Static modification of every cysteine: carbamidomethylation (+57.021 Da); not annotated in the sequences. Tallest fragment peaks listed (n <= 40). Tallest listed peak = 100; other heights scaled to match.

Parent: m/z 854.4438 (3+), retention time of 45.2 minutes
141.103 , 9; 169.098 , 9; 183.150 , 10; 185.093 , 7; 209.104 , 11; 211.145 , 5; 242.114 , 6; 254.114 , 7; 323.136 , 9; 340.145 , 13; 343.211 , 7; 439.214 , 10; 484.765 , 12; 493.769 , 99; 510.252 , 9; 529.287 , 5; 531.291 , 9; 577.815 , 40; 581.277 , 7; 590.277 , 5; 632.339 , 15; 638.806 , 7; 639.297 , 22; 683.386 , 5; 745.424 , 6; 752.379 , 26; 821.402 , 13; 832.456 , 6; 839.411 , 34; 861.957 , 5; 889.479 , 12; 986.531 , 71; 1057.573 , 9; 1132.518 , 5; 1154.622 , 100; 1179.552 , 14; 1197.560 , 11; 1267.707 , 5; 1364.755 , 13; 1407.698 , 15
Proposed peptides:
* AHMVAEISPSSSPLPAPGSLTSTPAR (high, 99%)
Explained intensity: 95%
Backbone bonds with an ion: 18 of 25
From protein: SH3 and cysteine-rich domain-containing protein (STAC, Q99469)
Residues: 73-98
Organism: Homo sapiens
Stretches of unproven order: A1-H2, P9-S12, S22-T23, P24-R26
Identified fragments:
- internal-PA-28, 141.103
- internal-PA, 169.098
- internal-PL-28, 183.150
- internal-SP, 185.093
- b2, 209.104
- internal-PL, 211.145
- internal-PGS, 242.114
- b3, 340.145
- y3, 343.211
- b4, 439.214
- y10-18^2, 484.765
- y10^2, 493.769
- b5, 510.252
- y11^2, 529.287
- y5, 531.291
- y12^2, 577.815
- b12-18^2, 590.277
- y6, 632.339
- b13-18^2, 638.806
- b6, 639.297
- y7, 745.424
- b7, 752.379
- b8-18, 821.402
- y8, 832.456
- b8, 839.411
- y18^2, 861.957
- y9, 889.479
- y10, 986.531
- y11, 1057.573
- y12, 1154.622
- b12-18, 1179.552
- b12, 1197.560
- y13, 1267.707
- y14, 1364.755
- b14, 1407.698

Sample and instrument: Source organism: Homo sapiens. Ion dissociation was performed by HCD.